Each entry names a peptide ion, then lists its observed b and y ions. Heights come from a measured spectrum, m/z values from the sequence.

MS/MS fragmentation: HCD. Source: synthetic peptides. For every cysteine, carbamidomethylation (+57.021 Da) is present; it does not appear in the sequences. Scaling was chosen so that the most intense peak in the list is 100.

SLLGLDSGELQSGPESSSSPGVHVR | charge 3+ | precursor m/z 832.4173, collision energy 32
175.12  18.1 y1
201.12  100.0 b2
206.13  1.6 y3^2
274.19  14.5 y2
314.21  14.5 b3
332.70  16.4 y6^2
371.23  22.2 b4
376.21  4.1 y7^2
411.25  37.4 y3
419.73  1.5 y8^2
484.31  5.9 b5
506.76  2.9 y10^2
510.31  4.0 y4
567.34  8.3 y5
599.34  3.0 b6
619.81  14.6 y12^2
648.32  11.7 y13^2
664.39  89.9 y6
686.37  2.2 b7
691.84  13.9 y14^2
751.42  28.4 y7
755.87  7.7 y15^2
812.41  15.0 y16^2
838.45  36.7 y8
872.44  5.0 b9
876.93  3.7 y17^2
905.44  12.6 y18^2
925.48  35.8 y9
948.96  23.2 y19^2
1006.47  30.6 y20^2
1012.52  39.2 y10
1063.01  9.0 y21^2
1091.52  40.8 y22^2
1113.58  1.5 b11
1141.56  7.3 y11
1148.06  17.4 y23^2
1238.61  39.5 y12
1295.63  38.1 y13
1382.67  50.6 y14
1510.72  13.5 y15
1623.81  5.0 y16

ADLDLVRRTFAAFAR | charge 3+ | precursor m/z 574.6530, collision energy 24
175.12  75.9 y1
300.16  17.3 b3
464.26  27.2 y4
470.27  100.0 b8^2
520.80  25.9 b9^2
535.30  37.3 y5
548.31  88.3 y9^2
594.33  26.7 b10^2
682.37  16.9 y6
738.90  33.0 b13^2
774.42  81.8 b14^2
783.41  43.4 y7
783.44  43.4 b7

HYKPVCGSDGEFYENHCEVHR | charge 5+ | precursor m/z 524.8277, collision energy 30
175.12  20.6 y1
301.13  13.4 b2
312.18  10.2 y2
350.66  2.4 y5^2
393.19  2.0 b6^2
411.25  5.8 y3
415.18  8.0 y9^3
419.19  17.6 y6^2
429.22  1.6 b3
464.20  2.2 y10^3
465.22  10.1 b8^2
476.21  27.7 y7^2
514.22  2.4 b13^3
522.73  23.9 b9^2
540.29  7.1 y4
540.74  42.9 y8^2
551.24  29.6 b10^2
615.76  45.8 b11^2
622.27  100.0 y9^2
625.35  6.5 b5
689.30  9.1 b12^2
695.80  40.4 y10^2
700.32  26.5 y5
837.38  13.7 y6
951.42  6.4 y7
1080.46  2.9 y8

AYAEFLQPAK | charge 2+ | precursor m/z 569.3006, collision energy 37
147.11  14.1 y1
218.15  10.1 y2
235.11  52.9 b2
306.14  9.7 b3
315.20  100.0 y3
352.21  0.4 y6^2
435.19  1.8 b4
443.26  5.8 y4
556.35  8.6 y5
582.26  0.5 b5
703.41  14.7 y6
832.46  9.8 y7
903.49  16.8 y8
1066.56  0.5 y9

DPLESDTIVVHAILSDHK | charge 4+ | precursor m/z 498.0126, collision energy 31
147.11  20.0 y1
213.09  21.0 b2
243.62  3.2 y4^2
284.17  52.3 y2
326.17  30.3 b3
373.55  3.0 y10^3
392.22  2.4 y7^2
455.21  38.1 b4
460.75  86.6 y8^2
486.23  21.6 y4
510.29  40.8 y9^2
542.25  18.6 b5
559.82  100.0 y10^2
599.31  27.1 y5
616.36  21.7 y11^2
657.27  35.3 b6
666.89  8.5 y12^2
712.40  31.1 y6
758.32  53.9 b7
783.44  48.4 y7
871.40  2.9 b8
920.49  23.5 y8

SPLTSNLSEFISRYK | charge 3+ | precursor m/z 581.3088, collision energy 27
147.11  7.1 y1
185.09  35.2 b2
277.16  1.5 y4^2
298.18  15.1 b3
310.18  2.3 y2
333.70  4.3 y5^2
399.22  10.2 b4
407.23  7.3 y6^2
466.28  2.4 y3
471.76  3.3 y7^2
486.26  1.4 b5
515.27  6.6 y8^2
553.31  19.9 y4
571.81  7.0 y9^2
600.30  5.2 b6
628.84  7.4 y10^2
666.39  11.7 y5
672.35  43.5 y11^2
713.38  5.2 b7
716.88  1.4 b13^2
722.88  100.0 y12^2
779.42  85.3 y13^2
813.46  9.3 y6
827.94  5.5 y14^2
929.46  3.4 b9
942.50  4.7 y7
1029.54  4.6 y8
1076.53  1.5 b10